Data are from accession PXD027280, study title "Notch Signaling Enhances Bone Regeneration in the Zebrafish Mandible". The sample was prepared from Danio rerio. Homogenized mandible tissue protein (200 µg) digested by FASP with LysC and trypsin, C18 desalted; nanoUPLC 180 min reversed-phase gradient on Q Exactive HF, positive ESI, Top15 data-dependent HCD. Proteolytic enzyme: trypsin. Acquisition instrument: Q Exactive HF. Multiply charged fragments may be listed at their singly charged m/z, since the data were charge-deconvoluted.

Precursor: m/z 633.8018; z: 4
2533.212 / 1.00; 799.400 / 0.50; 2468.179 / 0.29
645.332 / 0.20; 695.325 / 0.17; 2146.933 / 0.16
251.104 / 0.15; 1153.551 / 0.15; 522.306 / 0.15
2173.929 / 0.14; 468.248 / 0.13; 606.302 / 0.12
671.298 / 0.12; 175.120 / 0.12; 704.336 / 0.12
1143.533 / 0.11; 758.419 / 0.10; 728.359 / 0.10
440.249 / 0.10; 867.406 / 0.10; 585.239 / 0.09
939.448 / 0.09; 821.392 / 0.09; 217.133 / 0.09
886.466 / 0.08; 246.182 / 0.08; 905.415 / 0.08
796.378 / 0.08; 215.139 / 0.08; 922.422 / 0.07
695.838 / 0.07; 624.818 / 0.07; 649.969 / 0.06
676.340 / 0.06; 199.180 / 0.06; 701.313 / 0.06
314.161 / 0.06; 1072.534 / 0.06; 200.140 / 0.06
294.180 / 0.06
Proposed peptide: [+57.0215]-HFNEYRDELKPFM[+15.9949]DDYLVK (20%); H[+57.0215]FNEYRDELKPFM[+15.9949]DDYLVK (10%); something unlisted (70%)
Observed mass: 2531.178 Da
Interpreted peaks, taking the likeliest candidate:
246.18 y2+
1143.53 y9+
585.24 b4+
695.33 b10++
2173.93 b16+
314.16 a2+